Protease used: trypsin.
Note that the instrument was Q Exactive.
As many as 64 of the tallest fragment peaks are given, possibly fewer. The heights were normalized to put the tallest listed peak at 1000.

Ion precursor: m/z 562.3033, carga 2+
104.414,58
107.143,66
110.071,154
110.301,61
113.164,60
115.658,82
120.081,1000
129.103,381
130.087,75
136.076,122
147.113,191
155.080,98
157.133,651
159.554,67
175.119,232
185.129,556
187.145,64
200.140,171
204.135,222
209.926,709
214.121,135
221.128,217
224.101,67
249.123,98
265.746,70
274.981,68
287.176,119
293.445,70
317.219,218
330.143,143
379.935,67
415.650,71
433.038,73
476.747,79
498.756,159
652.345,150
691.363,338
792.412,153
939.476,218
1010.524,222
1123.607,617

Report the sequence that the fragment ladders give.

Neutral mass 1122.592 Da (precursor m/z 562.3033, 2+).

The y series goes from the C-terminus, and its starting value is water plus a proton (19.018):
y1 147.113: +128.095 = K
y2 204.135: +57.022 = G
y3 317.219: +113.084 = L/I
y 691.363: +374.144 = unidentified residues
y 792.412: +101.049 = T
y 939.476: +147.064 = F
y 1010.524: +71.048 = A
Difference between MH+ and the last y ion: 113.08 = L/I

Sequence with mass gaps: LAFT(374.144 Da)LGK. Leu and Ile weigh the same, so both are written L.

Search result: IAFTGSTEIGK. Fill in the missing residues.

Gap 374.144 -> GSTE (374.144)
Peptide mass: 1122.592 Da (calculated).

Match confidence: secure
Labelled peaks:
ion	m/z
y(1)	147.113
y(2)	204.135
y(3)	317.219
y(7)	691.363
y(8)	792.412
y(9)	939.476
y(10)	1010.524
b(2)	185.129
y(1)-H2O	129.103
y(1)-NH3	130.087
a(2)	157.133
prec	1123.607
internal FT-CO	221.128
internal FT	249.123
imm. F	120.081